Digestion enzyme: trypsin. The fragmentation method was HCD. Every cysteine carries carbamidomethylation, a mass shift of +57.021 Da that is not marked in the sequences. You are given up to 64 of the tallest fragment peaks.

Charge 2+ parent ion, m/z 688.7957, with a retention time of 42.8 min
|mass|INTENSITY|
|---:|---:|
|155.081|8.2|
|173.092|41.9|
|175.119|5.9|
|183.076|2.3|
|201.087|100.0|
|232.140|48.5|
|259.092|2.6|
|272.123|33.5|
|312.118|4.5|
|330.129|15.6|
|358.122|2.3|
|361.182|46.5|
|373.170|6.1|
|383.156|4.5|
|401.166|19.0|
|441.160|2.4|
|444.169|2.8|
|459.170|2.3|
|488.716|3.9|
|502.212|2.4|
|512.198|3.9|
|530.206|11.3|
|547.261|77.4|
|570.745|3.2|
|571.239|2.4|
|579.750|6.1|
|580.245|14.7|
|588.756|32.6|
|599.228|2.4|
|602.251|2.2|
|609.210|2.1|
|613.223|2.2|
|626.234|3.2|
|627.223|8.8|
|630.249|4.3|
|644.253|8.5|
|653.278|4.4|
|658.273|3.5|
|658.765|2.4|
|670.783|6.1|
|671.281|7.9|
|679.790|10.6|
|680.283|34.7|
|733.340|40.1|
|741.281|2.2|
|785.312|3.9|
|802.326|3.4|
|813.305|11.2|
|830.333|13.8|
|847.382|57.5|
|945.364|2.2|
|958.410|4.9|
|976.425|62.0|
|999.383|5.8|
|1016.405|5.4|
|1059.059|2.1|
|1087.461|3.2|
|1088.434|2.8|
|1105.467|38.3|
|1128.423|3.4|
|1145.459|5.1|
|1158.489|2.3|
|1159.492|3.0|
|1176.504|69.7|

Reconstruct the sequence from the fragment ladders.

Charge 2+ and m/z 688.7957 put the neutral mass of the precursor at 1375.577 Da.

y ladder, read from the C-terminal end, beginning with water plus a proton (19.018):
y1 175.119: +156.101 = R
y2 232.140: +57.021 = G
y3 361.182: +129.042 = E
y4 547.261: +186.079 = W
y5 733.340: +186.079 = W
y6 847.382: +114.042 = N
y7 976.425: +129.043 = perhaps E
y8 1105.467: +129.042 = E
y9 1176.504: +71.037 = A
MH+ exceeds the last y ion by 200.08, corresponding to a gap (could be A + E, in either order)

b ladder, starting at 1.007 for a proton, read from the N-terminus:
b2 201.087: +200.080 = a gap (could be A + E, in either order)
b3 272.123: +71.036 = A
b4 401.166: +129.043 = E
b5 530.206: +129.040 = perhaps E
b6 644.253: +114.047 = N
b7 830.333: +186.080 = W
b8 1016.405: +186.072 = W
b9 1145.459: +129.054 = E
(MH+ - H2O) less the final b ion: 213.11 = a gap (could be G + R, or N + V, in either order)

Sequence with mass gaps: <200.080>AE<129.040>NWWEGR.

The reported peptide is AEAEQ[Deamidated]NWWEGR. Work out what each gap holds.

200.080: AE, 200.080 by calculation
129.040: Q[Deamidated], 129.043 by calculation
The whole peptide comes to 1375.579 Da, against 1375.577 measured.

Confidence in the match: 0.99
Ions assigned:
201.087 b2
547.261 y4
1176.504 y9
976.425 y7
847.382 y6
232.140 y2
361.182 y3
173.092 a2
733.340 y5
1105.467 y8
680.283 p-NH3 2+
272.123 b3
588.756 y9 2+
401.166 b4
330.129 internal EAE
580.245 y9-NH3 2+
830.333 b7
530.206 b5
813.305 b7-NH3
679.790 p-H2O 2+
627.223 b6-NH3
644.253 b6
373.170 a4
579.750 y9-H2O 2+
175.119 y1
999.383 b8-NH3
1016.405 b8
1145.459 b9
958.410 y7-H2O
312.118 internal EAE-H2O
383.156 b4-H2O
653.278 y10 2+
512.198 b5-H2O
488.716 y7 2+
1128.423 b9-NH3
626.234 b6-H2O
1087.461 y8-H2O
1159.492 y9-H2O isotope
444.169 internal AEQ[Deamidated]N
1088.434 y8-NH3
259.092 internal EQ[Deamidated]
502.212 a5
1158.489 y9-H2O
459.170 internal EAEQ[Deamidated]
183.076 b2-H2O